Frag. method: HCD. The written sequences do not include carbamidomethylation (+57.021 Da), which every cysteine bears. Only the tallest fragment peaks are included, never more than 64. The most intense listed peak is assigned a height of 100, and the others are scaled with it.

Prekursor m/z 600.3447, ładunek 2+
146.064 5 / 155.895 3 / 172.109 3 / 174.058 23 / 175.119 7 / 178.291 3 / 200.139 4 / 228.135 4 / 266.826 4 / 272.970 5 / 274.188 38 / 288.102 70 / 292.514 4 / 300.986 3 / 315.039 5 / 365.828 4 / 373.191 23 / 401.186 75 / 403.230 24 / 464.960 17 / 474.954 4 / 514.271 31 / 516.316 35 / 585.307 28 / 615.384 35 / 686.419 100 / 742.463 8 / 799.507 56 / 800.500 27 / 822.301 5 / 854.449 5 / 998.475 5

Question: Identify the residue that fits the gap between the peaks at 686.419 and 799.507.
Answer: The spacing of 113.088 matches leucine or isoleucine (L/I), whose residue mass is 113.084.

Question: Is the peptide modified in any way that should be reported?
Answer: Yes, list acetylation on the N-terminus.

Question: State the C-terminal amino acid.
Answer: Arginine, written R.

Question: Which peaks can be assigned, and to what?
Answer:
146.06,a(1)
174.06,b(1)
175.12,y(1)
200.14,int(NL-CO)
228.14,int(NL)
274.19,y(2)
288.10,b(2)
373.19,a(3)
401.19,b(3)
403.23,y(3)
514.27,b(4)
516.32,y(4)
585.31,b(5)
615.38,y(5)
686.42,y(6)
799.51,y(7)

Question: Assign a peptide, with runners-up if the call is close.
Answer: (ac)-MNLLAVLEVR
Probability: 0.99